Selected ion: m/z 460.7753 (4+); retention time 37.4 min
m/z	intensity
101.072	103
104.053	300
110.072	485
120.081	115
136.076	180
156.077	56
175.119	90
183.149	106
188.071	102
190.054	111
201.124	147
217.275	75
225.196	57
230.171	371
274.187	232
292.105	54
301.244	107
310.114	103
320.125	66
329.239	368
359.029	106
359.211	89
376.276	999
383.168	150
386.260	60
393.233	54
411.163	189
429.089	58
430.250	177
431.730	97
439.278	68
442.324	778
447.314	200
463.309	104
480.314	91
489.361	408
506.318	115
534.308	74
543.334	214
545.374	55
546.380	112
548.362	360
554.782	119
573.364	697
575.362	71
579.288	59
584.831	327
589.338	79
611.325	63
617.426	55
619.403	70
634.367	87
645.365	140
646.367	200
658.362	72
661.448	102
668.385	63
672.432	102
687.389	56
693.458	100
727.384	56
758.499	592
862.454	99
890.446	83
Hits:
- (+229.16)-VIMVTGDHPITAK(+229.16), probability 99%
Modifications: a TMT 6/10/11-plex tag on the N-terminus and a TMT 6/10/11-plex tag on K13
Chemical formula: C77[13C]8H144N18[15N]2O22S
Precursor mass error: +1.5 ppm
Bond coverage: 10 of 12
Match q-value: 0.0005
Observed mass: 1839.072 Da
Interpreted peaks: imm. M 104.05, imm. H 110.07, int VT 201.12, tag ion 230.17, a1 301.24, int GDH 310.11, b1 329.24, y1 376.28, int TGDH 411.16, y6-18^2 439.28, b2 442.32, y2 447.31, y8^2 534.31, a3 545.37, y3 548.36, b3 573.36, y9^2 584.83, y10^2 634.37, y4 661.45, b4 672.43, y5 758.50

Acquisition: The sample material stems from Rattus norvegicus. Experimental condition: material: adenohypophysis; multiplexed conditions: negative control and GnRH (gonadorelin) treated. The protease here was trypsin. The spectra come from Q Exactive HF, and fragmentation was by HCD.